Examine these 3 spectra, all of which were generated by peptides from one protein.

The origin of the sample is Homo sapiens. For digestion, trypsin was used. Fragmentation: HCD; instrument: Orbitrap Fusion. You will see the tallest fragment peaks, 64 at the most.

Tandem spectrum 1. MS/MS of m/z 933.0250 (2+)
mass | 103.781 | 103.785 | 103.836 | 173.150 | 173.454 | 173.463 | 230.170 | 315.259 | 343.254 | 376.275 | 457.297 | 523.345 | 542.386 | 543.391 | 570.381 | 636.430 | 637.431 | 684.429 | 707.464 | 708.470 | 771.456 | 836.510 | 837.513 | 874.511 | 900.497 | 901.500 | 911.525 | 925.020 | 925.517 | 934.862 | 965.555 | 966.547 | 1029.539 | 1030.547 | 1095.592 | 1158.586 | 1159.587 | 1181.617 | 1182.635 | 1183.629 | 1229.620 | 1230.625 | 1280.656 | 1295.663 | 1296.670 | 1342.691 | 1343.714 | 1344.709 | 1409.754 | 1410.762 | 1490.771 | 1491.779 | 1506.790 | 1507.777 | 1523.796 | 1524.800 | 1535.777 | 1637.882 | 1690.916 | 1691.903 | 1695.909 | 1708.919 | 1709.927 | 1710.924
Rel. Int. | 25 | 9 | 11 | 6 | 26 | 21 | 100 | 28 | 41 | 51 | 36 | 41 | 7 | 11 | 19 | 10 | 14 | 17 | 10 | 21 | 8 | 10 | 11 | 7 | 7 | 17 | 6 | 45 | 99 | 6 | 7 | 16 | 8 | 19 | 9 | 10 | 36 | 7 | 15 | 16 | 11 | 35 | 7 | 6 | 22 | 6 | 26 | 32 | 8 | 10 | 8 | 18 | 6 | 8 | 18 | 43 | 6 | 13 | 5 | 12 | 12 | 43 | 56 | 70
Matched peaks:
ion	m/z
y(1) +K[+229.1629]	376.275
y(2) +F	523.345
y(3) +L	636.430
y(4) +A	707.464
y(5) +E	836.510
y(6) +E	965.555
y(8) +SE	1181.617
y(9) +N	1295.663
b(1) +[+229.1629]-I	343.254
b(2) +N	457.297
b(3) +L	570.381
b(4) +N	684.429
b(5) +S	771.456
b(6) +E	900.497
b(7) +E	1029.539
b(8) +E	1158.586
b(9) +A	1229.620
b(10) +L	1342.691
a(1)	315.259
a(3)	542.386
cleaved tag	230.170
Sequence: [+229.1629]-INLNSEEEALFK[+229.1629] (99%)

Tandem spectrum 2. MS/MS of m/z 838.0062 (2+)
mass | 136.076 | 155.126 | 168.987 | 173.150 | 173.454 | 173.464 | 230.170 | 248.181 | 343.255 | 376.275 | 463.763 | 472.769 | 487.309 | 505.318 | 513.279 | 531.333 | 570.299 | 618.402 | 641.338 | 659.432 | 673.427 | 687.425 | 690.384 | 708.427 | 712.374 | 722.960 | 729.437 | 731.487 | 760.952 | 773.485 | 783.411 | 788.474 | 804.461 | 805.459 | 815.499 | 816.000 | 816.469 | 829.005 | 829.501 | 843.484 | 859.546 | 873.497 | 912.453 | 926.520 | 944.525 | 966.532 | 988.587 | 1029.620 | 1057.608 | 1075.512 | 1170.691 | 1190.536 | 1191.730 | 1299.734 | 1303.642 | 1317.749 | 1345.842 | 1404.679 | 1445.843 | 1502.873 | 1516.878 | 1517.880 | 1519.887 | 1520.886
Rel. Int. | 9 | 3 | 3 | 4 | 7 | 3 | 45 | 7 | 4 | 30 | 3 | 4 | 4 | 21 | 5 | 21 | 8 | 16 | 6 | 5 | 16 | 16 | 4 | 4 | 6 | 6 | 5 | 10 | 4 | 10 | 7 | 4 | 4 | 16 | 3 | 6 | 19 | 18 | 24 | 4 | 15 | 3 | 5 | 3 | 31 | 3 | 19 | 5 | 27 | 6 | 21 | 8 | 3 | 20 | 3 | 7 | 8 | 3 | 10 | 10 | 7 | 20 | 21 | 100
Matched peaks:
ion	m/z
y(1) +K[+229.1629]	376.275
y(2) +E	505.318
y(3) +I	618.402
y(4) +L	731.487
y(5) +Q	859.546
y(6) +E	988.587
y(7) +K[+229.1629]	1345.842
y(7)^2	673.427
y(8)^2 +V	722.960
y(9)^2 +T	773.485
b(4)	687.425
b(5) +E	816.469
b(6) +Q	944.525
b(6)^2	472.769
b(7) +L	1057.608
b(8) +I	1170.691
b(9) +E	1299.734
y(2)-H2O	487.309
b(6)-H2O	926.520
b(6)-H2O^2	463.763
a(4)	659.432
a(5)	788.474
a(7)	1029.620
prec-H2O^2	829.005
cleaved tag	230.170
prec-H2O^2 M+1	829.501
Sequence: [+42.0106]-STVK[+229.1629]EQLIEK[+229.1629] (99%)

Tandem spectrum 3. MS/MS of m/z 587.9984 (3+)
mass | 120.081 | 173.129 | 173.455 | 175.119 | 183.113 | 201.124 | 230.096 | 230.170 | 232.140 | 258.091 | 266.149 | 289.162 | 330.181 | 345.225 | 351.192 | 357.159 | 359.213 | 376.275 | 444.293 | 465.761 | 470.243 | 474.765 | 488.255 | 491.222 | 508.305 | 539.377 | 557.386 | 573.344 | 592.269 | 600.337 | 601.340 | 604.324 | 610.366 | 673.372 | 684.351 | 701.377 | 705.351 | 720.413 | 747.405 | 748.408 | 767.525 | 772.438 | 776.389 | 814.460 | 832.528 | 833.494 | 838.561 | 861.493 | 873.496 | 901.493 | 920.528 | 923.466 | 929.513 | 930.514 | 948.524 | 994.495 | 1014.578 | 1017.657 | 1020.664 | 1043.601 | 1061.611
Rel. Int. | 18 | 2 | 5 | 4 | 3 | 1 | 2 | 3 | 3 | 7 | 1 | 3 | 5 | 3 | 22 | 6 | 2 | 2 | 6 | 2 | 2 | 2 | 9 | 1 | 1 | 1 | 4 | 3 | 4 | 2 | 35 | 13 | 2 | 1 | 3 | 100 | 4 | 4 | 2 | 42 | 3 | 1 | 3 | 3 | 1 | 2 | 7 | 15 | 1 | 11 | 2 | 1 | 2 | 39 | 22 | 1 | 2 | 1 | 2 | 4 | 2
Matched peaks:
ion	m/z
y(1) +R	175.119
y(2) +G	232.140
y(3) +L	345.225
y(4) +V	444.293
y(5) +C[+57.0215]	604.324
y(6) +P	701.377
y(6)^2	351.192
y(7) +I	814.460
y(8) +S	901.493
y(9) +L	1014.578
b(1) +[+229.1629]-E	359.213
b(2) +E	488.255
b(3) +L	601.340
b(4) +F	748.408
b(5) +L	861.493
b(6) +S	948.524
b(7) +I	1061.611
y(6)-NH3	684.351
b(2)-H2O	470.243
b(6)-H2O	930.514
b(7)-H2O	1043.601
a(3)	573.344
a(4)	720.413
a(5)	833.494
a(6)	920.528
internal LS-CO	173.129
internal LS-H2O	183.113
internal LS	201.124
internal PC[+57.0215]-CO	230.096
internal PC[+57.0215]	258.091
internal PC[+57.0215]V	357.159
Imm-F	120.081
cleaved tag	230.170
Sequence: [+229.1629]-EELFLSIPC[+57.0215]VLGR (99%)

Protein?
L-lactate dehydrogenase C chain (LDHC, P07864).

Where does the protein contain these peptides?
STVKEQLIEK (2-11), EELFLSIPCVLGR (285-297), INLNSEEEALFK (306-317).

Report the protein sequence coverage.
11% coverage, from 35 of 332 residues.